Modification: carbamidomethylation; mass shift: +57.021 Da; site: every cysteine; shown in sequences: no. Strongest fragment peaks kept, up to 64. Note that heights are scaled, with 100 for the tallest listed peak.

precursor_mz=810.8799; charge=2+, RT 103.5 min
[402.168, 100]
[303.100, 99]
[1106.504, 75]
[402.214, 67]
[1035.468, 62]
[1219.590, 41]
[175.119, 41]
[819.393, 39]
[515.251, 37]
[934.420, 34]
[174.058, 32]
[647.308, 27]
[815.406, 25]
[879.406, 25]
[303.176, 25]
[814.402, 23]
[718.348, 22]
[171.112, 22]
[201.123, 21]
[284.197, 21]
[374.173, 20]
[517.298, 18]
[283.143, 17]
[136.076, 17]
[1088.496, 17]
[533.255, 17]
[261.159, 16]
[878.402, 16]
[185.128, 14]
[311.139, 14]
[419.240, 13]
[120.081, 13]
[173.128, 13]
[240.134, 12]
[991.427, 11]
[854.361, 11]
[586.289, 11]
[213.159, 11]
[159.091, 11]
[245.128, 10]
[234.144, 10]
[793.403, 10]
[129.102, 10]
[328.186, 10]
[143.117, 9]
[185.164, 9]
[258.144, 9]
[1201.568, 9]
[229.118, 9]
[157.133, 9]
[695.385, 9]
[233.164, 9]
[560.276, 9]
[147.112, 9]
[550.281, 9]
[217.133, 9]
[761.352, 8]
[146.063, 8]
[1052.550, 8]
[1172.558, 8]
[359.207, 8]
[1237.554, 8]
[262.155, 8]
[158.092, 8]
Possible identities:
- (ac)-MEVLATDTASQQER (confidence 99%)
Elemental formula: C65H109N19O27S
Theoretical neutral mass: 1619.7461 Da
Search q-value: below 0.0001
Protein match: Paralemmin-1 (Palm, Q9Z0P4)
Annotated peaks:
[402.168, 100] b3
[303.100, 99] b2
[1106.504, 75] y10
[402.214, 67] ?
[1035.468, 62] y9
[1219.590, 41] y11
[175.119, 41] y1
[819.393, 39] y7
[515.251, 37] b4
[934.420, 34] y8
[174.058, 32] b1
[647.308, 27] y5
[815.406, 25] ?
[879.406, 25] ?
[303.176, 25] ?
[814.402, 23] ?
[718.348, 22] y6
[171.112, 22] ?
[201.123, 21] internal EV-CO
[284.197, 21] internal VLA
[374.173, 20] a3
[517.298, 18] ?
[283.143, 17] ?
[136.076, 17] ?
[1088.496, 17] y10-H2O
[533.255, 17] ?
[261.159, 16] ?
[878.402, 16] ?
[185.128, 14] internal LA
[311.139, 14] ?
[419.240, 13] ?
[120.081, 13] ?
[173.128, 13] ?
[240.134, 12] ?
[991.427, 11] ?
[854.361, 11] ?
[586.289, 11] b5
[213.159, 11] internal VL
[159.091, 11] ?
[245.128, 10] ?
[234.144, 10] ?
[793.403, 10] ?
[129.102, 10] ?
[328.186, 10] ?
[143.117, 9] ?
[185.164, 9] internal VL-CO
[258.144, 9] ?
[1201.568, 9] y11-H2O
[229.118, 9] internal EV
[157.133, 9] internal LA-CO
[695.385, 9] ?
[233.164, 9] ?
[560.276, 9] y4
[147.112, 9] ?
[550.281, 9] ?
[217.133, 9] ?
[761.352, 8] ?
[146.063, 8] a1
[1052.550, 8] ?
[1172.558, 8] ?
[359.207, 8] ?
[1237.554, 8] ?
[262.155, 8] ?
[158.092, 8] y1-NH3

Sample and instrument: The sample material stems from Mus musculus. The sample: genotype: wild type. Protein digestion was performed with trypsin. Note that the data were acquired on Q Exactive Plus with HCD fragmentation.